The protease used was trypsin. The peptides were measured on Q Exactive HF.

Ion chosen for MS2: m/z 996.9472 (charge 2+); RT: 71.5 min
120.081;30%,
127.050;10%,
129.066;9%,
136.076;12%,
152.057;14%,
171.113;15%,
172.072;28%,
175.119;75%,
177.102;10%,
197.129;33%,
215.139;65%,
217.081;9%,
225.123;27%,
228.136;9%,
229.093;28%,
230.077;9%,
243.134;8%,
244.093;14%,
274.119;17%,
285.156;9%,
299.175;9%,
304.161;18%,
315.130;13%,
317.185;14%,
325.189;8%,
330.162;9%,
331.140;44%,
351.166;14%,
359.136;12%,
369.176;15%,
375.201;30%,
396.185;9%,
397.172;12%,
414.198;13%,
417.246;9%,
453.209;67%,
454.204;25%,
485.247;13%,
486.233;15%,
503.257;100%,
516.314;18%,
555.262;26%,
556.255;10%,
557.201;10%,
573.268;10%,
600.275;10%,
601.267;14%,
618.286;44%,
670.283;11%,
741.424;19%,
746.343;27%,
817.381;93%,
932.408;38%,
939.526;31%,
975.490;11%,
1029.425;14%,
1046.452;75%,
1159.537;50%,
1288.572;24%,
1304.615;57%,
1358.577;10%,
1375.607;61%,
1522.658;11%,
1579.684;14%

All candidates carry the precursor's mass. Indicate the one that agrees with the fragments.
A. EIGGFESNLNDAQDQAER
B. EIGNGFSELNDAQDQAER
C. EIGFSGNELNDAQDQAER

Option B. How many b and y ions match? 12 for A, 16 for B and 13 for C.

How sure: very strong, 99%
Labelled peaks: 503.257 (y4), 817.381 (y7), 1046.452 (y9), 175.119 (y1), 453.209 (b5-H2O), 215.139 (a2), 1375.607 (b13), 1159.537 (y10), 618.286 (b6), 932.408 (y8), 120.081 (immonium F), 375.201 (y3), 172.072 (int GN), 229.093 (int GNG), 746.343 (y6), 225.123 (b2-H2O), 1288.572 (y11), 304.161 (y2), 486.233 (y4-NH3), 171.113 (int IG), 601.267 (b6-NH3), 1579.684 (y14), 244.093 (int QD), 1029.425 (y9-NH3), 414.198 (b4), 315.130 (int DAQ), 485.247 (y4-H2O), 397.172 (b4-NH3), 1522.658 (y13), 600.275 (b6-H2O), 1358.577 (b13-NH3), 285.156 (int IGN), 217.081 (int SE), 228.136 (int LN), 396.185 (b4-H2O), 230.077 (int ND), 243.134 (b2)